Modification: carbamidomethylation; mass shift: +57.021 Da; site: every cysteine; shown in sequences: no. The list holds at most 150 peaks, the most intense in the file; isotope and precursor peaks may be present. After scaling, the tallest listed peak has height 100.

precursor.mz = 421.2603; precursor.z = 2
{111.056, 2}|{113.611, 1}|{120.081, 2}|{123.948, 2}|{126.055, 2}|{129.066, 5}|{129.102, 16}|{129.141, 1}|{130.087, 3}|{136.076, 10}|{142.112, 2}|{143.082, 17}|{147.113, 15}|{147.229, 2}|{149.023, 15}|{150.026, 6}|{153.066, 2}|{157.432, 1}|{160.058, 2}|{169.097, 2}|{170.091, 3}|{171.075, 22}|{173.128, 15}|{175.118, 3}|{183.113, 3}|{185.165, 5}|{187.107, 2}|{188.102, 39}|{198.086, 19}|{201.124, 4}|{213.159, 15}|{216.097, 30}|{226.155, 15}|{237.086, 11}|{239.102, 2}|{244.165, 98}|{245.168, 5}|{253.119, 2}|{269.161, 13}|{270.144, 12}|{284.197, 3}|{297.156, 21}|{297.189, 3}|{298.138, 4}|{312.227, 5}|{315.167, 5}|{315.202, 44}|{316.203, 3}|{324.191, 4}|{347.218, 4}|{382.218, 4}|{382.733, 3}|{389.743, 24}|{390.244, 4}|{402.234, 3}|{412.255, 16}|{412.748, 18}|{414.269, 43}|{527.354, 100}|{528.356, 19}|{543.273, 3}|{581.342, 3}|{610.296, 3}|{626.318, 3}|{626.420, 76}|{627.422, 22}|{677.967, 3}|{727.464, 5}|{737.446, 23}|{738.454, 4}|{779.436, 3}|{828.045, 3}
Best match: NTVIVAPK (prob. 99%)
Modifications: none
Chemical formula: C38H68N10O11
Calculated mass: 840.5069 Da
Error: -1.0 ppm
Share of listed intensity explained: 74%
Bond coverage: 7 of 7
Protein match: Gypsy retrotransposon integrase-like protein 1 (GIN1, Q9NXP7)
Residues: 123-130
Taxon: Homo sapiens
Ions assigned: y1-18 = 129.102, y1-17 = 130.087, y1 = 147.113, int(AP) = 169.097, int(TV-28) = 173.128, int(TV-18) = 183.113, int(VI-28) = 185.165, a2 = 188.102, b2-18 = 198.086, int(TV) = 201.124, int(VI) = 213.159, b2 = 216.097, y2-18 = 226.155, y2 = 244.165, y2 13C = 245.168, int(IVA) = 284.197, b3-18 = 297.156, y3-18 = 297.189, b3-17 = 298.138, int(VIV) = 312.227, b3 = 315.167, y3 = 315.202, y3 13C = 316.203, p-18(2+) = 412.255, p-17(2+) = 412.748, y4 = 414.269, y5 = 527.354, y5 13C = 528.356, y6 = 626.420, y6 13C = 627.422, y7 = 727.464

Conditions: The specimen is from Homo sapiens. For digestion, trypsin was used. Peptide fragmentation: HCD.